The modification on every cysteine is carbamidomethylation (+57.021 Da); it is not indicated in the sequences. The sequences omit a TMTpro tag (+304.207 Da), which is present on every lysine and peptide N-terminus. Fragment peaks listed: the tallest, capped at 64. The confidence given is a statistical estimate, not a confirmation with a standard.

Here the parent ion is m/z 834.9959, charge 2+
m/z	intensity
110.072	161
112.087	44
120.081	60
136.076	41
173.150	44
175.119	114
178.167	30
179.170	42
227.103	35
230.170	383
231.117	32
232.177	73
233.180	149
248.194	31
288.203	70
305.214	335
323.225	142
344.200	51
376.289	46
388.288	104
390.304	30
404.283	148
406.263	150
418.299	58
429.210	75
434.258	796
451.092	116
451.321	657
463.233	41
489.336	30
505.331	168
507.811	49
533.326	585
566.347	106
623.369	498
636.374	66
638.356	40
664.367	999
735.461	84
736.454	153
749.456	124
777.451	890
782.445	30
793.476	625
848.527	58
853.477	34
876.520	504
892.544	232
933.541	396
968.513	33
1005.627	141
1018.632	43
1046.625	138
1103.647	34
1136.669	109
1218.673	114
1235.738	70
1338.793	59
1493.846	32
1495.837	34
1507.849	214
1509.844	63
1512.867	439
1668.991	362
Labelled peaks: y1 = 451.321, y2 = 566.347, y3 = 623.369, y4 = 736.454, y5 = 793.476, y6 = 892.544, y7 = 1005.627, y8 = 1136.669, y9 = 1235.738, b1 = 434.258, b2 = 533.326, b3 = 664.367, b4 = 777.451, b5 = 876.520, b6 = 933.541, b7 = 1046.625, b8 = 1103.647, b9 = 1218.673, a1 = 406.263, a2 = 505.331, a3 = 636.374, a4 = 749.456, a5 = 848.527, a7 = 1018.632, prec = 1668.991, int(VM) = 231.117, int(VML) = 344.200, cleaved tag = 305.214
Peptide call: EVMLVGIGDK
Certainty: 99%
Close rivals: n/a
Molecular formula: C62[13C]14H131N13[15N]4O21S | Calculated mass: 1667.9777 Da | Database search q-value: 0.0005 | Species: Homo sapiens

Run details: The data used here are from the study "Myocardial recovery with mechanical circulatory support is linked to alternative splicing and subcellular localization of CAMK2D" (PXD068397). Source species: Homo sapiens. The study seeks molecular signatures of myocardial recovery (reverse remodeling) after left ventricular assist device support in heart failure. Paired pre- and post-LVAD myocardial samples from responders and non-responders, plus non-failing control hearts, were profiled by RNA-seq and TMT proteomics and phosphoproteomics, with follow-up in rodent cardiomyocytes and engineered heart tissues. The peptides come from proteins digested with trypsin. Spectrometer: Q Exactive HF-X. Fragment m/z values are singly charged equivalents where a charge could be assigned, and as recorded otherwise.